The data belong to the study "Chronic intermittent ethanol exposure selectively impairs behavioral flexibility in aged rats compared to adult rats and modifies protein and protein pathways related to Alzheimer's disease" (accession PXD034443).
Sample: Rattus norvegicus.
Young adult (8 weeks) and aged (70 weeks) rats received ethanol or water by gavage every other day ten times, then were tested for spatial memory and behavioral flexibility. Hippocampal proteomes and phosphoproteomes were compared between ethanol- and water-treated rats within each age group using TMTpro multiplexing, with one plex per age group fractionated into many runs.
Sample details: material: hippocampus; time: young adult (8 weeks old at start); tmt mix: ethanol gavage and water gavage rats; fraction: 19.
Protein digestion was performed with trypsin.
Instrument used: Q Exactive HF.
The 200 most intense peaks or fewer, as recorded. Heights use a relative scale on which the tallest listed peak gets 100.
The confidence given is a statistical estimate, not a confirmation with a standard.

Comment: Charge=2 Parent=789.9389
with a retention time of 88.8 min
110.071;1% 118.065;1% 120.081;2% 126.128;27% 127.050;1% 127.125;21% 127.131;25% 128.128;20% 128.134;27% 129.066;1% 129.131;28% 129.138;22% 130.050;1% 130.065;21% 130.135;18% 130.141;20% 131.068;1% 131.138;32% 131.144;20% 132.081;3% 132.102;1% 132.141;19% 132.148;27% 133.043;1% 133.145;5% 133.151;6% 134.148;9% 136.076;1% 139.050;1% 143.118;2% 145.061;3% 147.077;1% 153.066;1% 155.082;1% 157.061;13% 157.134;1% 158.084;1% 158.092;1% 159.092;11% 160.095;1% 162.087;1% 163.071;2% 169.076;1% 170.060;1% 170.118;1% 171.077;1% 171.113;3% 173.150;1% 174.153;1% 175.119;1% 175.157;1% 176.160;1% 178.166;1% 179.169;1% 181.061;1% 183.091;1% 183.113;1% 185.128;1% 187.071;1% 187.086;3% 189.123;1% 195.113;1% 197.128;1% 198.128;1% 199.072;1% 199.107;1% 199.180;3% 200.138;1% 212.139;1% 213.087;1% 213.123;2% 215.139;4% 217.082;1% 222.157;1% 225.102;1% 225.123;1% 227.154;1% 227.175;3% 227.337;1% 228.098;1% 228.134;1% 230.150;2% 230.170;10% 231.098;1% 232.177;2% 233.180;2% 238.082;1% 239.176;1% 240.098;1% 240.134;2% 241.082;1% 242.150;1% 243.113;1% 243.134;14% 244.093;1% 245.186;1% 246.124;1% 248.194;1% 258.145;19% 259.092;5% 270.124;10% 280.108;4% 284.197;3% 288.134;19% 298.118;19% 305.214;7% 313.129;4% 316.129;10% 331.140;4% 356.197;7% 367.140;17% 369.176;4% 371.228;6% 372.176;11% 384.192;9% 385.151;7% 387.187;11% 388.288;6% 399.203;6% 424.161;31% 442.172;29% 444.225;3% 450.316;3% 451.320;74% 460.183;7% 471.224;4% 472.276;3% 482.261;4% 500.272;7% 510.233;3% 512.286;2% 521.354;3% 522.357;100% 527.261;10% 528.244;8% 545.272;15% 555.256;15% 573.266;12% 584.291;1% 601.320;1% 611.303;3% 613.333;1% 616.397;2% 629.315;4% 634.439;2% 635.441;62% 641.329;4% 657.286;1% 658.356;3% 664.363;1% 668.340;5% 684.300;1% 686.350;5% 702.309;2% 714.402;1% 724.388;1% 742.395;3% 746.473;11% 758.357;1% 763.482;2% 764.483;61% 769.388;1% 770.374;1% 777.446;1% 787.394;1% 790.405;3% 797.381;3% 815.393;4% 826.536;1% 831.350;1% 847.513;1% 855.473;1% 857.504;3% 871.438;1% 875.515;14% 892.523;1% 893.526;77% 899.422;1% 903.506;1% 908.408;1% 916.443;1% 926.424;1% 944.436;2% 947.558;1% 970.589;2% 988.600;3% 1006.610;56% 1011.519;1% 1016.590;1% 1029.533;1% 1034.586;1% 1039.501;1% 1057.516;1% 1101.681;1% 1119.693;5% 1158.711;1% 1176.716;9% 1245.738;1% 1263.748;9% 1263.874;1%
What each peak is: 451.320 y1; 522.357 y2; 635.441 y3; 764.483 y4; 893.526 y5; 1006.610 y6; 1119.693 y7; 1176.716 y8; 1263.748 y9; 316.129 b2; 460.183 b4; 573.266 b5; 686.350 b6; 815.393 b7; 944.436 b8; 1057.516 b9; 746.473 y4-H2O; 875.515 y5-H2O; 988.600 y6-H2O; 1101.681 y7-H2O; 1158.711 y8-H2O; 1245.738 y9-H2O; 298.118 b2-H2O; 385.151 b3-H2O; 442.172 b4-H2O; 555.256 b5-H2O; 668.340 b6-H2O; 797.381 b7-H2O; 926.424 b8-H2O; 1039.501 b9-H2O; 288.134 a2; 545.272 a5; 658.356 a6; 787.394 a7; 916.443 a8; 127.050 int. SG-H2O; 143.118 int. GL-CO; 145.061 int. SG; 157.134 int. LA-CO; 171.113 int. GL; 185.128 int. LA; 199.180 int. LL-CO; 215.139 int. LE-CO; 225.123 int. LE-H2O; 227.175 int. LL; 231.098 int. EE-CO; 240.134 int. SGL-H2O; 241.082 int. EE-H2O; 243.134 int. LE; 258.145 int. SGL; 259.092 int. EE; 284.197 int. GLL; 313.129 int. WSG-H2O; 331.140 int. WSG; 371.228 int. SGLL; 372.176 int. LEE; 444.225 int. WSGL; 159.092 Imm-W; 305.214 whole tag; 126.128 reporter ion; 127.125 reporter ion; 127.131 reporter ion; 128.128 reporter ion; 128.134 reporter ion; 129.131 reporter ion; 129.138 reporter ion; 130.135 reporter ion; 130.141 reporter ion; 131.138 reporter ion; 131.144 reporter ion; 132.141 reporter ion; 132.148 reporter ion; 133.145 reporter ion; 133.151 reporter ion; 134.148 reporter ion; 160.095 Imm-W isotope
Proposed peptide: EWSGLLEELAK[TMTpro], probability 0.99
Formula: C66[13C]7H116N14[15N]2O22
Calculated mass: 1577.8626 Da
Precursor error: +0.4 ppm
Share of listed intensity explained: 78%
Measured neutral mass: 1577.863 Da